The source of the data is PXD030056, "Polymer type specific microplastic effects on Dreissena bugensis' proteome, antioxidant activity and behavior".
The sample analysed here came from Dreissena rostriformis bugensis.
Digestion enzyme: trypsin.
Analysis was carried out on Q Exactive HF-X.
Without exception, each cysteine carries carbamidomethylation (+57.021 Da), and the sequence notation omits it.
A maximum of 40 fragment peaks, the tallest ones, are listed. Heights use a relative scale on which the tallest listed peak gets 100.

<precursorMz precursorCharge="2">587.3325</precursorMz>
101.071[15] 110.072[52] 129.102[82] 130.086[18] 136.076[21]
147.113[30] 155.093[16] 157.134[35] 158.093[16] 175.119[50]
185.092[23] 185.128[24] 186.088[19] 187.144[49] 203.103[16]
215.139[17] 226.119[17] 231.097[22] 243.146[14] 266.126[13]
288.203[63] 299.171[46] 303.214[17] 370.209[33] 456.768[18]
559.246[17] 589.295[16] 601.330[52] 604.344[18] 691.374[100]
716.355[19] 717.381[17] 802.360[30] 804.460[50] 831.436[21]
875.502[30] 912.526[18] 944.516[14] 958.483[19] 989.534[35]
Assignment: ALNAISTAEKR
Confidence: very strong
Error: -0.8 ppm; Intensity explained: 38%; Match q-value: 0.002; Neutral mass: 1172.650 Da; Specificity: one end was not made by the enzyme; Stretches of unproven order: A1-L2, T7-E9
Peak labels:
mz,ion
175.119,y(1)
303.214,y(2)
604.344,y(5)
691.374,y(6)
804.460,y(7)
875.502,y(8)
989.534,y(9)
185.128,b(2)
299.171,b(3)
370.209,b(4)
158.093,y(1)-NH3
157.134,a(2)